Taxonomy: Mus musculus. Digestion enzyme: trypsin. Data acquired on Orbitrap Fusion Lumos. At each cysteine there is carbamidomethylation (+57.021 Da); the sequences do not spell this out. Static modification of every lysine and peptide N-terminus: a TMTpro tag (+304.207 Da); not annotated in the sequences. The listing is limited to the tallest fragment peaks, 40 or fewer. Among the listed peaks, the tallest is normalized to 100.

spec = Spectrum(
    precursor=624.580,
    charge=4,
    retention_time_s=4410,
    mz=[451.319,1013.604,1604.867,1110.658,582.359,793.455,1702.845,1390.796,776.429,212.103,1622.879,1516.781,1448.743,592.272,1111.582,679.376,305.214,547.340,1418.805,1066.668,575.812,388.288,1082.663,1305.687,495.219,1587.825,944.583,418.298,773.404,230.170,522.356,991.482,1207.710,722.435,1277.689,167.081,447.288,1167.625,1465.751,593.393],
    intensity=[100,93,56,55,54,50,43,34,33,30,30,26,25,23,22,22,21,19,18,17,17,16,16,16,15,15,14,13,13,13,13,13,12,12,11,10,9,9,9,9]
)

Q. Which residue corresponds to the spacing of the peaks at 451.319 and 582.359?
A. The residue matching the gap of 131.040 is methionine (M), residue mass 131.040.

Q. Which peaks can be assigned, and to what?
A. PN internal 212.103, cleaved tag 305.214, b1 418.298, y1 451.319, PPNAD internal 495.219, b2 547.340, y2 582.359, PPPNAD internal 592.272, y3-NH3 679.376, y4-NH3 776.429, y4 793.455, b5 944.583, b6-H3PO4 1013.604, b7-H3PO4 1110.658, b6 1111.582, b8-H3PO4 1207.710, a8 1277.689, b8 1305.687, b10-H3PO4 1418.805, b10 1516.781, b11 1587.825, b12-H3PO4 1604.867, b12 1702.845

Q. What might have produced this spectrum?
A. IELQRS[+79.9663]PPPNADPNMK 99%

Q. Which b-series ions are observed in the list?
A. b1, b2, b5, b6, b8, b10, b11 and b12.

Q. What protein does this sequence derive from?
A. Far upstream element-binding protein 1 (Fubp1, Q91WJ8), residues 406 to 421.

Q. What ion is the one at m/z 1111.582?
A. m/z 1111.582 is assigned as b6, that is, the first 6 residues (IELQRS), charge 1+.

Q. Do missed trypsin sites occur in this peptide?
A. Missed cleavages: 1; C-terminal to R5.